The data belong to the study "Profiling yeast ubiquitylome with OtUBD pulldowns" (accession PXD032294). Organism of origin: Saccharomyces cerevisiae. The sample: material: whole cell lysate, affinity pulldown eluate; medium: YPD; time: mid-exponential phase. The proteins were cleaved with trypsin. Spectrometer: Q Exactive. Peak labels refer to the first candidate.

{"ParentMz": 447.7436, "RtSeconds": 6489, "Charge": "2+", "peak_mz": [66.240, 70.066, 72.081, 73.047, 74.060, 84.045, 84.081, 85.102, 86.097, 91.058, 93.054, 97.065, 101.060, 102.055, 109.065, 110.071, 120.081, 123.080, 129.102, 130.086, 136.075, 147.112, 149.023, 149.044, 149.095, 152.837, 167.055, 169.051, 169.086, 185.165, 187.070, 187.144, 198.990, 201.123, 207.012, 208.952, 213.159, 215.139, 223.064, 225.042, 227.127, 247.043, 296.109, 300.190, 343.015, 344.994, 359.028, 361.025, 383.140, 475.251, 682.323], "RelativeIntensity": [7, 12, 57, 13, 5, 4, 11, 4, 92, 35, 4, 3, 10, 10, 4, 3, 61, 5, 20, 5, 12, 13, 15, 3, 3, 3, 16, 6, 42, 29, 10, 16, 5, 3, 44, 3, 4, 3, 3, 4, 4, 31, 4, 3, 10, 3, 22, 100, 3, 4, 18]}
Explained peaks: 147.112 (y1); 296.109 (y2); 383.140 (y3); 682.323 (y6); 213.159 (b2); 300.190 (b3); 129.102 (y1-H2O); 130.086 (y1-NH3); 185.165 (a2); 72.081 (V immonium); 84.081 (K-NH3 immonium); 86.097 (L/I immonium)
Putative IDs: {"VLSVLSC(+45.99)K": 0.98}
PTMs: methylthio (MMTS) blocking on C7
Formula: C38H71N9O11S2
Mass error: +1.3 ppm
Intensity explained: 32%
Cleavages seen: 5 of 7
From protein: Ethanolamine-phosphate cytidylyltransferase (ECT1, P33412)
Precursor neutral mass: 893.473 Da